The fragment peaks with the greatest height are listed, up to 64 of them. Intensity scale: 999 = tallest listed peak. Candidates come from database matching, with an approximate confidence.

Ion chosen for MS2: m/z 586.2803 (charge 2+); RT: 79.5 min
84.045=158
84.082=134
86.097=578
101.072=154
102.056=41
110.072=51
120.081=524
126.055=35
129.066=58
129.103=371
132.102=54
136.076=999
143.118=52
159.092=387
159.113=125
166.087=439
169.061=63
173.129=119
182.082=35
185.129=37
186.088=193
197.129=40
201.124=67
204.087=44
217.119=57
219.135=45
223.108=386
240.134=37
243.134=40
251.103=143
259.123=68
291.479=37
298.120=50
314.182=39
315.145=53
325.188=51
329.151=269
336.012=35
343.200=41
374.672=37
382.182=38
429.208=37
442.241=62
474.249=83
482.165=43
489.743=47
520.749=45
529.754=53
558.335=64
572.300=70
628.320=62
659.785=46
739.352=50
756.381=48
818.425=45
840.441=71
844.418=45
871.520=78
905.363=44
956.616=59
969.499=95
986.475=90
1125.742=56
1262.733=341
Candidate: GQKQWQSYF (99%)
Theoretical neutral mass: 1170.5458 Da
Error: +0.2 ppm
Intensity explained: 54%
Backbone bonds with an ion: 7 of 8
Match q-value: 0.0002
Protein match: Protein SCAI (SCAI, Q8N9R8)
Order taken from the database: G1-Q2
Explained peaks:
- 166.087: y1
- 329.151: y2
- 986.475: y7
- 186.088: b2
- 314.182: b3
- 442.241: b4
- 628.320: b5
- 756.381: b6
- 169.061: b2-NH3
- 739.352: b6-NH3
- 223.108: int(SY-CO)
- 251.103: int(SY)
- 315.145: int(QW)
- 84.045: imm(Q-NH3)
- 84.082: imm(K-NH3)
- 101.072: imm(Q)
- 120.081: imm(F)
- 136.076: imm(Y)
- 159.092: imm(W)

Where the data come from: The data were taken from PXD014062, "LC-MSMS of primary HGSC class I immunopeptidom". The sample is from Homo sapiens. Sample conditions: material: ovarian tumor tissue; clinical group: high-grade serous ovarian carcinoma; extract: MHC class I immunoprecipitated peptides (W6/32). No digest: the peptides were measured without adding a protease. Tandem mass spectra were obtained on Q Exactive HF.